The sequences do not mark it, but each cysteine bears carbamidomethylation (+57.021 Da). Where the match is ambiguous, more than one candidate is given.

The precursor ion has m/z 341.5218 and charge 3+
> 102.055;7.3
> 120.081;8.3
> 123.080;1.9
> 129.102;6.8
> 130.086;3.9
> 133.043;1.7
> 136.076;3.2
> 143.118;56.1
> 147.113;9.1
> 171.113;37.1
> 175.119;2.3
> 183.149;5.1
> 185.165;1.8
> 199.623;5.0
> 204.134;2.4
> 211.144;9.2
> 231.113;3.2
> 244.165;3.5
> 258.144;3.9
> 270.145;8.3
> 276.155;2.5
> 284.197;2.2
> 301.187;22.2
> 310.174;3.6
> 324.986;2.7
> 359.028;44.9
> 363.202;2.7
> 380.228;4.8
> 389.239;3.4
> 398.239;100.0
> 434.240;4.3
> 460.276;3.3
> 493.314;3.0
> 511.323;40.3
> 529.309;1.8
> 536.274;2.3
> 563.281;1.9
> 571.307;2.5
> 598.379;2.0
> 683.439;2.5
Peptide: KAYAEALEK (prob. 90%)
Modified residues: none | Chemical formula: C46H75N11O15 | Calculated mass: 1021.5444 Da | Precursor mass error: -0.8 ppm | Explained intensity: 13% | Cleavages seen: 6 of 8 | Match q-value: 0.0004 | Measured neutral mass: 1021.544 Da | Residues the ladder does not order: K1-Y3
Marked peaks:
imm(E)	102.055
y1-H2O	129.102
y1-NH3	130.086
imm(Y)	136.076
y1	147.113
y2-H2O	258.144
y2	276.155
b3	363.202
y3	389.239
b4	434.240
y4	460.276
b5	563.281
y5-H2O	571.307

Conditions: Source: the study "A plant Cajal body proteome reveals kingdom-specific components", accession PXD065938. The biological source of the sample is Nicotiana benthamiana. Experimental condition: material: leaf nuclear fractions and isolated Cajal bodies; extract: fluorescence-activated sorted nuclei and particles, crosslink reversed; method: label-free, Orbitrap Exploris 480, top20 HCD; pooled peak list. The protease here was trypsin. These are deconvoluted peaks, so an ion of higher charge, the precursor included, can appear at its 1+ m/z.